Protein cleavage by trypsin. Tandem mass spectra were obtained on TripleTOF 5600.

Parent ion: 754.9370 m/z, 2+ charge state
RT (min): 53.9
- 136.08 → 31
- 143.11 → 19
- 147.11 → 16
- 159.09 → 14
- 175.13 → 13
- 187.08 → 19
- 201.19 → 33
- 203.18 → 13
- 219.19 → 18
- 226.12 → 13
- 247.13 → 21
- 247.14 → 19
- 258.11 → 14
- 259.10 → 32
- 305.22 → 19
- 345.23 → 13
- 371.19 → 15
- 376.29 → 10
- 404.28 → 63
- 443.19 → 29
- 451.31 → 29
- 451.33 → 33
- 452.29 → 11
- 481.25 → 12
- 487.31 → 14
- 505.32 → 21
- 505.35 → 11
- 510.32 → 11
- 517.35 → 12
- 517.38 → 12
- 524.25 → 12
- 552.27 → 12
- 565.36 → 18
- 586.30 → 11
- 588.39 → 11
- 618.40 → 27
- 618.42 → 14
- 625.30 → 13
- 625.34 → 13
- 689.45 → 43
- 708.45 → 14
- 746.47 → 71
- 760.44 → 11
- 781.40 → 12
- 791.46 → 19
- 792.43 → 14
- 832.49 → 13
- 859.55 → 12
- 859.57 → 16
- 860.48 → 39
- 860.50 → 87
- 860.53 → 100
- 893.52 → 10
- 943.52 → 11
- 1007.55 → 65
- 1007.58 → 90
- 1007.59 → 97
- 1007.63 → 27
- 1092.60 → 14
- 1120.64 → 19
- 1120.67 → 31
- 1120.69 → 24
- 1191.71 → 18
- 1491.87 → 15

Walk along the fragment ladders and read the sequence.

For the precursor at m/z 754.9370 in charge state 2+, the neutral mass is 1507.859 Da.

b ladder, read from the N-terminal end, beginning with a proton (1.007):
b1 404.28: +403.27 = V with the terminal +304.21
b2 505.32: +101.04 = T
b3 618.40: +113.08 = L/I
b4 689.45: +71.05 = A
b5 746.47: +57.02 = G
b6 860.53: +114.06 = N
b7 1007.59: +147.06 = F
b8 1120.67: +113.08 = L/I
b9 1191.71: +71.04 = A
Interval from the last b ion to the full peptide (MH+ less H2O): 299.15 = possibly L/I + W (order not shown)

Together the steps give [+304.2054]-VTLAGNFLA{299.15}, with each open stretch written as its mass. Leu and Ile weigh the same, so both are written L.

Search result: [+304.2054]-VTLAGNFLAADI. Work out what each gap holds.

ADI weighs 299.148, for the gap of 299.15.
Peptide mass: 1507.855 Da (calculated).

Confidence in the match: 99%
Matched peaks:
y2: 247.13
int AAD: 258.11
whole tag: 305.22
y4-H2O: 371.19
a1: 376.29
b1: 404.28
b2-H2O: 487.31
b2: 505.32
b3: 618.40
b4: 689.45
b5: 746.47
b6: 860.53
b7: 1007.59
b8: 1120.67
b9: 1191.71